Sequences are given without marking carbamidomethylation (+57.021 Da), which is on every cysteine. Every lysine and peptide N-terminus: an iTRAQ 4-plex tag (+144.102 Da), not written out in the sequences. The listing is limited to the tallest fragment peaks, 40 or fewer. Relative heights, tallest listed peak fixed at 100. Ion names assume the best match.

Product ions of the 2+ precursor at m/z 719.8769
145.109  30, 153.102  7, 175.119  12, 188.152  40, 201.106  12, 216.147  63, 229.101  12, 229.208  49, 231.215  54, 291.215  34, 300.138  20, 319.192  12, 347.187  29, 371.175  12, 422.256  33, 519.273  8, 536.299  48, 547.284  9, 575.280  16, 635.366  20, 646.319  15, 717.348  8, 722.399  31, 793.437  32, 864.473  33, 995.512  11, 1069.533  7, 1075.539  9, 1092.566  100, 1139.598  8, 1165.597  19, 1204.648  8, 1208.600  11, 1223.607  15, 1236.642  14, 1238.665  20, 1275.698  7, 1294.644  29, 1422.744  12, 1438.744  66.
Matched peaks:
| m/z | ion |
|---|---|
| 291.215 | y1 |
| 422.256 | y2 |
| 536.299 | y3 |
| 635.366 | y4 |
| 722.399 | y5 |
| 793.437 | y6 |
| 864.473 | y7 |
| 995.512 | y8 |
| 1092.566 | y9 |
| 1223.607 | y10 |
| 216.147 | b1 |
| 347.187 | b2 |
| 575.280 | b4 |
| 646.319 | b5 |
| 717.348 | b6 |
| 519.273 | y3-NH3 |
| 1075.539 | y9-NH3 |
| 188.152 | a1 |
| 319.192 | a2 |
| 547.284 | a4 |
| 1438.744 | parent |
| 201.106 | MP-CO internal |
| 229.101 | MP internal |
| 300.138 | PMA internal |
| 371.175 | PMAA internal |
| 145.109 | whole tag |
Ranking:
* AMPMAASVNMK (0.99)
Modifications: only the fixed ones; Formula: C55[13C]6H107N15[15N]2O16S3; Monoisotopic mass: 1437.7386 Da; Explained intensity: 74%; Cleavages seen: 10 of 10; Measured neutral mass: 1437.739 Da

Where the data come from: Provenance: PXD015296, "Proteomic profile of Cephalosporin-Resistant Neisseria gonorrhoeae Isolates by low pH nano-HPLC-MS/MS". The material is from Neisseria gonorrhoeae. Recorded for this sample: material: cells; medium: GC agar; time: 20 h growth; extract: whole-cell lysate, tryptic peptides; itraq channels: reference strain ATCC 49226 (114) and three cephalosporin-resistant clinical isolates (115, 116, 117). Proteolysis was carried out with trypsin. Measurements were performed with Q Exactive as the instrument.